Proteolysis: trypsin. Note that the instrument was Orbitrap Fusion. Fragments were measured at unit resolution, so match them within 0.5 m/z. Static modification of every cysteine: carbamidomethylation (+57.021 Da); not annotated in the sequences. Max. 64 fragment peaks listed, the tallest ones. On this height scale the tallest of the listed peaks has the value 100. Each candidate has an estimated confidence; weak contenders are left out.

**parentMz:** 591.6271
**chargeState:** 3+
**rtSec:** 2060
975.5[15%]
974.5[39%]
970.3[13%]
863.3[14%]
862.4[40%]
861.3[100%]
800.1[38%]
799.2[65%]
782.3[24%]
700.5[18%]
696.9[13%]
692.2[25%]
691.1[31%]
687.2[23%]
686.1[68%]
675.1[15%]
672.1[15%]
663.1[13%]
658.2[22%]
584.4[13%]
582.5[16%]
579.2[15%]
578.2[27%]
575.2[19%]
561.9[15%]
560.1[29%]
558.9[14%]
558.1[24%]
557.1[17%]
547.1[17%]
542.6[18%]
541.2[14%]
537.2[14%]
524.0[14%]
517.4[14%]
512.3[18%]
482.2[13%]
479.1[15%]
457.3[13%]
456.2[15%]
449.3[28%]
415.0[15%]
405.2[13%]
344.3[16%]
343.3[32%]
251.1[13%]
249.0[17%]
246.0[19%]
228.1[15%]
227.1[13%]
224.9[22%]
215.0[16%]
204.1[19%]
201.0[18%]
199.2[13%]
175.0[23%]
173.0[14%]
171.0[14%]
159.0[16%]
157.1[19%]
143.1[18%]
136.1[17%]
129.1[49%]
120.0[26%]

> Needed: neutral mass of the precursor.
1771.859 Da = 3 × (m/z − 1.00728).

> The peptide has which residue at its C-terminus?
K, that is, lysine.

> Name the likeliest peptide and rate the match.
HSSMDQLIGLLENMGK
Est. probability: 99%

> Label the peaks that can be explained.
129.1 is y1-H2O | 204.1 is y2 | 224.9 is b2 | 449.3 is y4 | 558.1 is b5 | 578.2 is y5 | 663.1 is b12^2 | 686.1 is b6 | 687.2 is b6 13C | 691.1 is y6 | 782.3 is b7-NH3 | 799.2 is b7 | 800.1 is b7 13C | 861.3 is y8 | 862.4 is y8 13C | 974.5 is y9 | 975.5 is y9 13C

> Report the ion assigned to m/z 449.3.
m/z 449.3, ion y4, the last 4 residues (NMGK), charge 1+.

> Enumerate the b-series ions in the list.
b2, b5, b6, b7 and b12.

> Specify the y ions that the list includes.
y2, y4, y5, y6, y8 and y9.